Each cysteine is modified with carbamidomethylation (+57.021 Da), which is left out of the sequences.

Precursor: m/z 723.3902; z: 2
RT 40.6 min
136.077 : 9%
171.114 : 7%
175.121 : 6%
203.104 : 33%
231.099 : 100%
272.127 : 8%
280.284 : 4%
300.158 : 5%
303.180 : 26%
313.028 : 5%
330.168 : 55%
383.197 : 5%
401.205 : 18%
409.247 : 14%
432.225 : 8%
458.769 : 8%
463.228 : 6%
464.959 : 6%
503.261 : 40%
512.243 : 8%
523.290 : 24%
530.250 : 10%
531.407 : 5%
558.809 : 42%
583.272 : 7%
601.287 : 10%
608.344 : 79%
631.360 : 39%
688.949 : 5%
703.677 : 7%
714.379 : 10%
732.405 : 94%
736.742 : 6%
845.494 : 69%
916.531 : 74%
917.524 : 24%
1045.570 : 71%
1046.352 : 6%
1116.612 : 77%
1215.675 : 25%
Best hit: TEVAEALTKAEAGR (0.99)
Mods: none
Calculated monoisotopic mass: 1444.7522 Da
Mass error: +9.5 ppm
Share of listed intensity explained: 91%
Backbone bonds with an ion: 11 of 13
Marked peaks: [(175.121, "y1"), (303.180, "y3"), (432.225, "y4"), (503.261, "y5"), (631.360, "y6"), (732.405, "y7"), (845.494, "y8"), (916.531, "y9"), (458.769, "y9²⁺"), (1045.570, "y10"), (523.290, "y10²⁺"), (1116.612, "y11"), (558.809, "y11²⁺"), (1215.675, "y12"), (608.344, "y12²⁺"), (231.099, "b2"), (330.168, "b3"), (401.205, "b4"), (530.250, "b5"), (601.287, "b6"), (714.379, "b7"), (383.197, "b4-H2O"), (512.243, "b5-H2O"), (583.272, "b6-H2O"), (203.104, "a2"), (171.114, "int VA"), (272.127, "int AEA"), (300.158, "int EVA")]

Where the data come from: Sample origin: Homo sapiens. The protein sample was treated with trypsin for digestion. How were the ions fragmented? By HCD.